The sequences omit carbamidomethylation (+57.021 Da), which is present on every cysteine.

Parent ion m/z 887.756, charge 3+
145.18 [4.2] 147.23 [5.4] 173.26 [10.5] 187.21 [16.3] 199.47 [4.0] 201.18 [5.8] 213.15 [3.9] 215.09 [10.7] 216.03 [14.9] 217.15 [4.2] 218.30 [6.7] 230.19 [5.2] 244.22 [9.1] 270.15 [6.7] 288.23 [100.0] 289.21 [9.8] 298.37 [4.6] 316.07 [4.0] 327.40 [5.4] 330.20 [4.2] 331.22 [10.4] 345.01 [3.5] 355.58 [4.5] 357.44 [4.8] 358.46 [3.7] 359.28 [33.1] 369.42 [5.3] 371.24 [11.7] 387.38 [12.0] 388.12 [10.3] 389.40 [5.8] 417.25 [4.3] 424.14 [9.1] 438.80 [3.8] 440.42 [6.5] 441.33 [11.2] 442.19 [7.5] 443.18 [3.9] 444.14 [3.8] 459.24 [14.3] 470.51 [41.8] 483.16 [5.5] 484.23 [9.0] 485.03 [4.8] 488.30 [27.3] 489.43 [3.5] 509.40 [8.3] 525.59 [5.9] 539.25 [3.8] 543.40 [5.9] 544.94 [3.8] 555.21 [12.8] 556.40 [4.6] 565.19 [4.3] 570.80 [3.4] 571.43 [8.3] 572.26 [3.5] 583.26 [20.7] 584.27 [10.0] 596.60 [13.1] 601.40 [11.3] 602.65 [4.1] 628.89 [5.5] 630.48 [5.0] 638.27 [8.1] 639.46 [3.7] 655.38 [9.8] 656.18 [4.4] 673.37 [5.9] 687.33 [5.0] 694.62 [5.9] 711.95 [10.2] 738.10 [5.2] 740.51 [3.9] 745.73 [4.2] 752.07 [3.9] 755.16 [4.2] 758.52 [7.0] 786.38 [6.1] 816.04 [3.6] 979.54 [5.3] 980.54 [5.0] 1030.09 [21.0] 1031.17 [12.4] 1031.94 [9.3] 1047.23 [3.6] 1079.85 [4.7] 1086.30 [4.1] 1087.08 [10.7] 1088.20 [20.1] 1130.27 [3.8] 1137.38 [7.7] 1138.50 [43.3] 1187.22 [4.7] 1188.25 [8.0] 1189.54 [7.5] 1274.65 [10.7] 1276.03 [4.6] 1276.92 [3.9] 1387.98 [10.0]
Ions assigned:
| m/z | ion |
|---|---|
| 147.23 | y(1) +K |
| 218.30 | y(2) +A |
| 331.22 | y(3) +I |
| 459.24 | y(4) +Q |
| 596.60 | y(5) +H |
| 1274.65 | y(11) |
| 1387.98 | y(12) +L |
| 1087.08 | y(20)^2+ |
| 1187.22 | y(22)^2+ +VT |
| 173.26 | b(2) +DG |
| 288.23 | b(3) +D |
| 387.38 | b(4) +V |
| 488.30 | b(5) +T |
| 601.40 | b(6) +I |
| 201.18 | y(2)-NH3 |
| 441.33 | y(4)-H2O |
| 270.15 | b(3)-H2O |
| 583.26 | b(6)-H2O |
| 145.18 | a(2) |
| 359.28 | a(4) |
| 489.43 | b(5) 13C |
| 584.27 | b(6)-H2O 13C |
Candidate peptides:
- DGDVTITNDGATILSMMDVDHQIAK picked at isotope +1, probability 0.75
- DGDVTITN[Deamidated]DGATILSMMDVDHQIAK, probability 0.10
Either deamidation, or the instrument picked a heavier isotope.
Source protein: T-complex protein 1 subunit epsilon (Cct5, P80316)
Organism: Mus musculus
Precursor neutral mass: 2660.246 Da (M+1 peak)

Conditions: Organisms in this study: Homo sapiens and Mus musculus. Recorded for this sample: genotype: Abca4-/-Rdh8-/- double knockout; material: retina. The sample was digested using trypsin. Measured on Orbitrap Fusion Lumos (HCD). Fragments were measured at unit resolution, so match them within 0.5 m/z.